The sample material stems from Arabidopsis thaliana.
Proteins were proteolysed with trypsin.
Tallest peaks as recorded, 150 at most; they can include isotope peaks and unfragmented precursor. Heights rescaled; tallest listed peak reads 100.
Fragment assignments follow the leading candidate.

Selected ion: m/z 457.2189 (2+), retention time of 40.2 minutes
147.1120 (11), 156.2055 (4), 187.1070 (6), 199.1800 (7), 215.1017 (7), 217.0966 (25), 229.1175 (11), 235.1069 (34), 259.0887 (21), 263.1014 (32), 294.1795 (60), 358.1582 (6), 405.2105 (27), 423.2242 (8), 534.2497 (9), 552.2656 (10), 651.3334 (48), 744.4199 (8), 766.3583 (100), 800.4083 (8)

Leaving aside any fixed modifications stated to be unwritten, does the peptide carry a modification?
No, none.

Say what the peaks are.
- 147.1120: y1
- 294.1795: y2
- 423.2242: y3
- 552.2656: y4
- 651.3334: y5
- 766.3583: y6
- 263.1014: b2
- 405.2105: y3-H2O
- 534.2497: y4-H2O
- 235.1069: a2
- 187.1070: DV-CO internal
- 215.1017: DV internal
- 229.1175: VE internal
- 358.1582: VEE internal

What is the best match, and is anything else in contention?
  FDVEEFK	99%

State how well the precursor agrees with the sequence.
Error in ppm: +0.4 (calculated m/z 457.2187).